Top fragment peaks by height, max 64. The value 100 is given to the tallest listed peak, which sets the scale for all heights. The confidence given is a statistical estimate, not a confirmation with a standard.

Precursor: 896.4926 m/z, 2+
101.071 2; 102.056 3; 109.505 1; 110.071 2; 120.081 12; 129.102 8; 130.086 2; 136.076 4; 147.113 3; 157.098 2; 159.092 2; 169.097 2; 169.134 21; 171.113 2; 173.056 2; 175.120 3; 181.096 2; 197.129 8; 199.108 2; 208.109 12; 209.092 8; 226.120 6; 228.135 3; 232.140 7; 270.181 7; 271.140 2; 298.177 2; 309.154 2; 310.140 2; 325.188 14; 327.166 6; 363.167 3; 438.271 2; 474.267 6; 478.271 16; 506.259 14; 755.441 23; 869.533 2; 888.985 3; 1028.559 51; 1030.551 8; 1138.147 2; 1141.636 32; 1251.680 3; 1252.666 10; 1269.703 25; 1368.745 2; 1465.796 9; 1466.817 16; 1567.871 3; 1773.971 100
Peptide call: QPTPVQLGCIPAILEGR [0.99]
Formula: C79H134N22O23S
Precursor error: -0.4 ppm
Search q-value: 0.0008
Protein's organism: Homo sapiens
What each peak is:
175.120	y1
232.140	y2
474.267	y4
755.441	y7
1028.559	y10
1141.636	y11
1269.703	y12
1368.745	y13
1465.796	y14
226.120	b2
327.166	b3
1251.680	y12-H2O
1252.666	y12-NH3
208.109	b2-H2O
209.092	b2-NH3
309.154	b3-H2O
310.140	b3-NH3
506.259	b5-NH3
101.071	a1
169.097	int PA
169.134	int PV-CO
171.113	int LG
181.096	int PT-H2O
197.129	int PV
199.108	int PT
228.135	int VQ
298.177	int TPV
325.188	int PVQ
438.271	int PVQL
102.056	imm(E)

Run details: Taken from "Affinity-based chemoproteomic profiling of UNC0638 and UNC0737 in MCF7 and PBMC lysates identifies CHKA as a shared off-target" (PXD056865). The material is from Homo sapiens. Recorded for this sample: strain: MCF7; material: whole cell lysate; extract: affinity pull-down on immobilised UNC0965 (biotinylated UNC0638). Protease for the digest: trypsin. The peptides were measured on Q Exactive. Fragment peaks have been charge-reduced to 1+ wherever their charge could be determined.